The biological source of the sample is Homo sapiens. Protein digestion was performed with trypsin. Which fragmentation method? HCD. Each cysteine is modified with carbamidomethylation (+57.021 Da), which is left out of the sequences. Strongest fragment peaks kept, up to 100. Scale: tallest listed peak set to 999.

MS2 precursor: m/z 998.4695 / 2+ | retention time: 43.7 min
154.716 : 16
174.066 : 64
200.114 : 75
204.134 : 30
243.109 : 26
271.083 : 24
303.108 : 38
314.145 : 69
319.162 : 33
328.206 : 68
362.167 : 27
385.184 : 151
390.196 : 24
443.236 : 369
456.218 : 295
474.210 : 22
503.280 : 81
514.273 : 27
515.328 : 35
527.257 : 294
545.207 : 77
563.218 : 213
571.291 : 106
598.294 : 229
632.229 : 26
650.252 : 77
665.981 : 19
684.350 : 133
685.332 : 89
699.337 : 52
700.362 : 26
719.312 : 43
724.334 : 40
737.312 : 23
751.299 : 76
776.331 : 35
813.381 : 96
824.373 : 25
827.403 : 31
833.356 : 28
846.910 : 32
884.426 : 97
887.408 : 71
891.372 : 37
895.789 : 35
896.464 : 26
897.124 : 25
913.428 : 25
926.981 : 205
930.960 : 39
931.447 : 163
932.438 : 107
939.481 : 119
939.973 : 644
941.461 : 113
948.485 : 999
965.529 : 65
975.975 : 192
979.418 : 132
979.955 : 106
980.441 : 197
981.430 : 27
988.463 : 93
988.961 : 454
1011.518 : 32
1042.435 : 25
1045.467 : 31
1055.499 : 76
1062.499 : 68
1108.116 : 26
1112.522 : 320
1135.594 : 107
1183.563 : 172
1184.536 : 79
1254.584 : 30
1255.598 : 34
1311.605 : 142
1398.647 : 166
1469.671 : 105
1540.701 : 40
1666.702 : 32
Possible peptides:
- (+43.01)-GAAAAAAASGAAGGGGGGAGAGAPGGGR 99%
Modified residues: carbamylation on the N-terminus; Theoretical neutral mass: 1994.9267 Da; Precursor error: -1.1 ppm; Intensity explained: 38%; Backbone bonds with an ion: 17 of 27; Protein match: Integrator complex subunit 3 (INTS3, Q68E01); Location: 8-35; Protein's organism: Homo sapiens; Precursor neutral mass: 1994.924 Da; Residues the ladder does not order: G1-A3, G18-A21, P24-R28
Peaks accounted for: {"443.236": "y5", "1112.522": "b16", "456.218": "b6", "527.257": "b7", "598.294": "b8", "980.441": "b14-H2O", "1183.563": "y17", "1398.647": "y20", "385.184": "b5", "1311.605": "y19", "941.461": "b13", "571.291": "y7", "1469.671": "y21", "884.426": "b12", "813.381": "b11", "685.332": "b9", "1055.499": "b15", "314.145": "b4", "1540.701": "y22", "724.334": "b10-H2O", "1255.598": "y18 iso1", "827.403": "y11", "1254.584": "y18", "514.273": "y6", "243.109": "b3"}